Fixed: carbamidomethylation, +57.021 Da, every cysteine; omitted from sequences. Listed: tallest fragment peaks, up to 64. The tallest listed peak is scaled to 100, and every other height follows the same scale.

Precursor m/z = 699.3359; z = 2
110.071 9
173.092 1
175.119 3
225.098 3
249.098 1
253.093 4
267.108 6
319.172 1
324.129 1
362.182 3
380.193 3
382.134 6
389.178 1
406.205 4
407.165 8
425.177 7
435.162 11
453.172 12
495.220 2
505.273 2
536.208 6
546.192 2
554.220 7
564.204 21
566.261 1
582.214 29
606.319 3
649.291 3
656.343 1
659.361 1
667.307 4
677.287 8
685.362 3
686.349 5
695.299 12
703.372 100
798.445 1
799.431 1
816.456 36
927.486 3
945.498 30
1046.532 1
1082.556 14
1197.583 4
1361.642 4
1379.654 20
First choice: EADHEIPTVSGSR (prob. 0.99)
Mods: none | Elemental formula: C57H92N18O23 | Calculated monoisotopic mass: 1396.6583 Da | Share of listed intensity explained: 88% | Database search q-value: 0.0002 | Measured neutral mass: 1396.657 Da | Residues whose order the peaks leave open: E1-A2, G11-S12
Fragment assignments:
m/z 110.071: imm. H
m/z 173.092: a2
m/z 175.119: y1
m/z 225.098: DH-CO internal
m/z 249.098: HE-H2O internal
m/z 253.093: DH internal
m/z 267.108: HE internal
m/z 319.172: y3
m/z 324.129: ADH internal
m/z 362.182: HEI-H2O internal
m/z 380.193: HEI internal
m/z 382.134: DHE internal
m/z 389.178: y4-NH3
m/z 406.205: y4
m/z 425.177: a4
m/z 435.162: b4-H2O
m/z 453.172: b4
m/z 495.220: DHEI internal
m/z 505.273: y5
m/z 554.220: a5
m/z 564.204: b5-H2O
m/z 582.214: b5
m/z 606.319: y6
m/z 667.307: a6
m/z 677.287: b6-H2O
m/z 685.362: y7-H2O
m/z 686.349: y7-NH3
m/z 695.299: b6
m/z 703.372: y7
m/z 798.445: y8-H2O
m/z 799.431: y8-NH3
m/z 816.456: y8
m/z 927.486: y9-H2O
m/z 945.498: y9
m/z 1082.556: y10
m/z 1197.583: y11

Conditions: The protease here was trypsin. The experiment used Orbitrap Fusion Lumos as its mass spectrometer.